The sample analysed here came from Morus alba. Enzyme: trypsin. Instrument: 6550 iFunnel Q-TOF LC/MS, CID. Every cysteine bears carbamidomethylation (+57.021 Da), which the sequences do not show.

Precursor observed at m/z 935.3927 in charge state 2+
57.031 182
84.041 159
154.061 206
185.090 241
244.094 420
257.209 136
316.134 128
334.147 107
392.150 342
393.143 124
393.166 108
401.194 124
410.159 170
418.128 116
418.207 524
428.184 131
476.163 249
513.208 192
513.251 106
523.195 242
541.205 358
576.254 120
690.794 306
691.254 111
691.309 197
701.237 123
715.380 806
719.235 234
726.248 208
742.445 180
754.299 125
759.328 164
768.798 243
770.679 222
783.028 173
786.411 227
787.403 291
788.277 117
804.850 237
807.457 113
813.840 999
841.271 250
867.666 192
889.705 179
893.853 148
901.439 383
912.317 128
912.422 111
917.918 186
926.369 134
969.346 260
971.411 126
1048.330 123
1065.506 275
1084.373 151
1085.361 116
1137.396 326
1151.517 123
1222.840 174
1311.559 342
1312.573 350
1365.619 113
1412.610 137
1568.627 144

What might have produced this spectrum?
{"ENPSMCSYDAPSINER": 0.99}

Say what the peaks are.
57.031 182 ?
84.041 159 ?
154.061 206 ?
185.090 241 int(PS)
244.094 420 b2
257.209 136 ?
316.134 128 int(PSM)
334.147 107 ?
392.150 342 ?
393.143 124 ?
393.166 108 ?
401.194 124 ?
410.159 170 ?
418.128 116 ?
418.207 524 y3
428.184 131 b4
476.163 249 int(PSMC)
513.208 192 ?
513.251 106 ?
523.195 242 ?
541.205 358 b5-H2O
576.254 120 ?
690.794 306 ?
691.254 111 a6
691.309 197 ?
701.237 123 b6-H2O
715.380 806 y6
719.235 234 b6
726.248 208 ?
742.445 180 ?
754.299 125 ?
759.328 164 ?
768.798 243 ?
770.679 222 ?
783.028 173 ?
786.411 227 y7
787.403 291 ?
788.277 117 b7-H2O
804.850 237 y14-H2O++
807.457 113 ?
813.840 999 y14++
841.271 250 ?
867.666 192 ?
889.705 179 ?
893.853 148 ?
901.439 383 y8
912.317 128 ?
912.422 111 ?
917.918 186 ?
926.369 134 precursor-H2O++
969.346 260 b8
971.411 126 ?
1048.330 123 ?
1065.506 275 ?
1084.373 151 b9
1085.361 116 ?
1137.396 326 b10-H2O
1151.517 123 y10
1222.840 174 ?
1311.559 342 y11
1312.573 350 y11 13C
1365.619 113 ?
1412.610 137 ?
1568.627 144 ?